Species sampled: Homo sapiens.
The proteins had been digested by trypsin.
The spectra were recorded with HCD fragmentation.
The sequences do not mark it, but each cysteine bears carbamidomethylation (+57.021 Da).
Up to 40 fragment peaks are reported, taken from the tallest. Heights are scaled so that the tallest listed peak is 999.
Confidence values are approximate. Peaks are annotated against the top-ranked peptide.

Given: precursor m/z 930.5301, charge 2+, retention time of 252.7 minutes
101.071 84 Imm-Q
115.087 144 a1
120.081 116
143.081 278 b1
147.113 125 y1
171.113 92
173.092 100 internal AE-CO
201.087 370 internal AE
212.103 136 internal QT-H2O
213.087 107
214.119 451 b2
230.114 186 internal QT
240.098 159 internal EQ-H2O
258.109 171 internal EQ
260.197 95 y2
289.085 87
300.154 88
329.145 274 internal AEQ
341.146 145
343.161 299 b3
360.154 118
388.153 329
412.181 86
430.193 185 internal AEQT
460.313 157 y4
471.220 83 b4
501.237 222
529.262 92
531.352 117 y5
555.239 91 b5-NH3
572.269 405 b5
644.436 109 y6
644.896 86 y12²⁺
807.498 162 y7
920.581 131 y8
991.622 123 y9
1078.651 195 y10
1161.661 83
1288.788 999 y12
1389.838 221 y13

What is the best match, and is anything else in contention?
(carb)-VAEQTPLSALYLASLIK (prob. 99%)

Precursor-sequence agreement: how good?
theoretical_mz=930.5275; error=+2.8 ppm.

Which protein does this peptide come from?
Aldehyde dehydrogenase X, mitochondrial (ALDH1B1, P30837), residues 210 to 226.

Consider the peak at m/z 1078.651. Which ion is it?
m/z 1078.651 represents y10, namely the last 10 residues (SALYLASLIK), charge 1+.